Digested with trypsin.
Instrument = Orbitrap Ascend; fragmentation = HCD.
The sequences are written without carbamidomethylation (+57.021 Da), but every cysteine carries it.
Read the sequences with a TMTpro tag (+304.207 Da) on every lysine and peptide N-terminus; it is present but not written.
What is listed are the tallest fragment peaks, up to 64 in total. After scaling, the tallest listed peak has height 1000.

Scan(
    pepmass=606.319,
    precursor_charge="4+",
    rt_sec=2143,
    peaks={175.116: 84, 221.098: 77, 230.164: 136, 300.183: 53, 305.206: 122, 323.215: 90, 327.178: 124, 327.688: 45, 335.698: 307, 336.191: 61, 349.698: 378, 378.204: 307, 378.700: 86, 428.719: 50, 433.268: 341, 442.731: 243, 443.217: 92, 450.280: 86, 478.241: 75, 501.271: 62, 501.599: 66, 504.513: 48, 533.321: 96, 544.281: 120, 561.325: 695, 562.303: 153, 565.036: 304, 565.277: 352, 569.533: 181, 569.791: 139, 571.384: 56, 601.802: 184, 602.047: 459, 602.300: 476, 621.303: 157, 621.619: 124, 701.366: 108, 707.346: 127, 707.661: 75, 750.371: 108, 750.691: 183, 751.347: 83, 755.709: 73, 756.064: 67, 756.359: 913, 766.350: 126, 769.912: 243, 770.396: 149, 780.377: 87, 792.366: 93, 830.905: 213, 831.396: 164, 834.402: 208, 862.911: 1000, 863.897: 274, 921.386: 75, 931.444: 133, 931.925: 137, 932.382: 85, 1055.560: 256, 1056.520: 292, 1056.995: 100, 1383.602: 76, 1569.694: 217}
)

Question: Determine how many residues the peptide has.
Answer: Residues: 15.

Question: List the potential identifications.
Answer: QQHGEANKENIRQDF
Probability correct: 99%

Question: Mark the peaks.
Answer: [(561.325, "b2"), (349.698, "b3²⁺"), (565.277, "y4"), (433.268, "b1"), (378.204, "b4²⁺"), (442.731, "b5²⁺"), (769.912, "y10²⁺"), (533.321, "a2"), (478.241, "b6²⁺"), (501.271, "b8³⁺")]

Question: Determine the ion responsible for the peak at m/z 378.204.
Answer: At m/z 378.204: b4²⁺, corresponding to the first 4 residues (QQHG), charge 2+.

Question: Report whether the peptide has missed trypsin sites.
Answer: 2 altogether: after K8 and R12.

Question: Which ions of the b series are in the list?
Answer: b1, b2, b3, b4, b5, b6 and b8.

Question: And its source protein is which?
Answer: Pre-mRNA-splicing factor SPF27 (BCAS2, O75934, Homo sapiens), residues 211 to 225; it is shared, with other genes numbering 1.